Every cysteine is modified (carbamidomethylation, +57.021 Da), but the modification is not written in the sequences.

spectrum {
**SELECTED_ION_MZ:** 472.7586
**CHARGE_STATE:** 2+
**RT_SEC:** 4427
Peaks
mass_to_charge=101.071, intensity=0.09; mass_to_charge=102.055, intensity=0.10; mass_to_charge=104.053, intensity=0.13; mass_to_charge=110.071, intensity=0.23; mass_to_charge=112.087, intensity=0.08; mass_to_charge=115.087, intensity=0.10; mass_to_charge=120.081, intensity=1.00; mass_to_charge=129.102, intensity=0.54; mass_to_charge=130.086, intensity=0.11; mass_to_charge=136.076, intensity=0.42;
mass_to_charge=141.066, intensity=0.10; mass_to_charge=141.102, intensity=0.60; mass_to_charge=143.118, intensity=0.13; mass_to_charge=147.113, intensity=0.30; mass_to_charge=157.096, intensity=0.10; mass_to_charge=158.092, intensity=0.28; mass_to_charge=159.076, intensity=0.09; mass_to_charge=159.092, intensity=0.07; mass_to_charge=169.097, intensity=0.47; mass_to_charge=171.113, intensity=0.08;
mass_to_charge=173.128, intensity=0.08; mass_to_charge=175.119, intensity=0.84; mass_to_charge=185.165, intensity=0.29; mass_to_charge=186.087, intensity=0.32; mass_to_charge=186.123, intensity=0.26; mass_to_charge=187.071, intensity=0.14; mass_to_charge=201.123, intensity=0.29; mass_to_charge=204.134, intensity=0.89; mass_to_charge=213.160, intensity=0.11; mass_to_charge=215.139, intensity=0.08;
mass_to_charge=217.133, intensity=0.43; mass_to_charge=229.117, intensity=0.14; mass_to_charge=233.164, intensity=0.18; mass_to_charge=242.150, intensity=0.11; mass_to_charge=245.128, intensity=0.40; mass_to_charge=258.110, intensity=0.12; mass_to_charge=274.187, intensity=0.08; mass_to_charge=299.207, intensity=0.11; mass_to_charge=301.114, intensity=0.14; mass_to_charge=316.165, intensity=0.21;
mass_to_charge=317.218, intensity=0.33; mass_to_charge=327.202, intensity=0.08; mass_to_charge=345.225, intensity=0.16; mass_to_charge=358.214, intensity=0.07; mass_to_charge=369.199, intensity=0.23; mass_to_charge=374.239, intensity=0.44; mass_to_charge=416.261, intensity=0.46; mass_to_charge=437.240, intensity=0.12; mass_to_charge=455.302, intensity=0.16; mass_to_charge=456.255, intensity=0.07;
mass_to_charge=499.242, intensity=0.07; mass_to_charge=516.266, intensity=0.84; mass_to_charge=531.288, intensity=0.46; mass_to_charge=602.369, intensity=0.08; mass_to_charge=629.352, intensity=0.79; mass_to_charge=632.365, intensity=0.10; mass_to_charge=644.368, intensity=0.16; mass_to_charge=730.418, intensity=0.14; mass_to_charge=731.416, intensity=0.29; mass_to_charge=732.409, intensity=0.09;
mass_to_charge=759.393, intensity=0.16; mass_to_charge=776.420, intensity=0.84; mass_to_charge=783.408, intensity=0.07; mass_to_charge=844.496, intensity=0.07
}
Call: APFIFGHR [0.99]
Modified residues: none
Formula: C46H65N13O9
Precursor error: -0.2 ppm
Matched intensity: 46%
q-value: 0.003
Source protein: Small ribosomal subunit protein uS2 (rpsB, Q1LNF8)
Location: 27-34
Organism: Cupriavidus metallidurans
Precursor neutral mass: 943.503 Da
Specificity: one end was not made by the enzyme
Stretches of unproven order: G6-H7
Marked peaks: imm H = 110.071, imm R-NH3 = 112.087, imm F = 120.081, a2 = 141.102, y1-NH3 = 158.092, b2 = 169.097, y1 = 175.119, int. PF-CO = 217.133, int. PF = 245.128, b3 = 316.165, int. PFI = 358.214, y3 = 369.199, y7 2+ = 437.240, y4-NH3 = 499.242, y4 = 516.266, y5 = 629.352, y6-NH3 = 759.393, y6 = 776.420

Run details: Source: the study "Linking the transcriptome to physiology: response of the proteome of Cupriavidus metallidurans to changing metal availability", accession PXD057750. Material from Cupriavidus metallidurans CH34 was analysed. Sample conditions: medium: Tris-buffered mineral salt medium with sodium gluconate. For digestion, trypsin was used. Setup: Orbitrap Exploris 480, HCD.